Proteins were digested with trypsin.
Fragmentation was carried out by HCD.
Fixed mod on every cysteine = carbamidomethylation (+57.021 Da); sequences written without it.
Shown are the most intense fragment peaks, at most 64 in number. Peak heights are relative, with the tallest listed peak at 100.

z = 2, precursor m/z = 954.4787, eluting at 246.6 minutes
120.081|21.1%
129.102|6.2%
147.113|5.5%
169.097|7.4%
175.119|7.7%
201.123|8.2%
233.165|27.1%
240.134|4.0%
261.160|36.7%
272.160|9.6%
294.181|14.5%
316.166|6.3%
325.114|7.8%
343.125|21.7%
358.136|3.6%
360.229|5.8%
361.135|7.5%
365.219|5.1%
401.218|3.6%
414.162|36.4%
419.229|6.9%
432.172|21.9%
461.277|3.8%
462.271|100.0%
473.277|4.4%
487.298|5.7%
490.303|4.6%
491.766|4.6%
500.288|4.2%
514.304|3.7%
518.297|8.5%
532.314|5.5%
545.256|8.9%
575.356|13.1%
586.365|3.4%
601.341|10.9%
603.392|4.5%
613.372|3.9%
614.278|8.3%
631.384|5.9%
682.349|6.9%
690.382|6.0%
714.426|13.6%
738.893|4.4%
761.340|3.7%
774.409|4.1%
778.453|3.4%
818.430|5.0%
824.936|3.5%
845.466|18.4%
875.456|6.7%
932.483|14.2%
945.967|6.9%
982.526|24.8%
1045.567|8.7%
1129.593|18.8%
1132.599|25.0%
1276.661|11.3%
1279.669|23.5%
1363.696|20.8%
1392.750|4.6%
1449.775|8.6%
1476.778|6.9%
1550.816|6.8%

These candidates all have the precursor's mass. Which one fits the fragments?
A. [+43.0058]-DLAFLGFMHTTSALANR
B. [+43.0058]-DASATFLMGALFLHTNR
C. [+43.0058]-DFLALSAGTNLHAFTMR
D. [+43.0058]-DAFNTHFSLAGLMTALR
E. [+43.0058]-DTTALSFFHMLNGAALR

Chosen: E ([+43.0058]-DTTALSFFHMLNGAALR).

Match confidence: near certain, 99%
Peak annotations: 120.081 F immonium, 175.119 y1, 201.123 LS internal, 272.160 ALS internal, 343.125 b3-H2O, 361.135 b3, 414.162 b4-H2O, 419.229 ALSF internal, 432.172 b4, 487.298 y5, 491.766 y9 2+, 545.256 b5, 601.341 y6, 614.278 b6-H2O, 682.349 y12 2+, 714.426 y7, 738.893 y13 2+, 761.340 b7-H2O, 774.409 y14 2+, 824.936 y15 2+, 845.466 y8, 875.456 y16 2+, 945.967 p-NH3 2+, 982.526 y9, 1129.593 y10, 1276.661 y11, 1363.696 y12, 1476.778 y13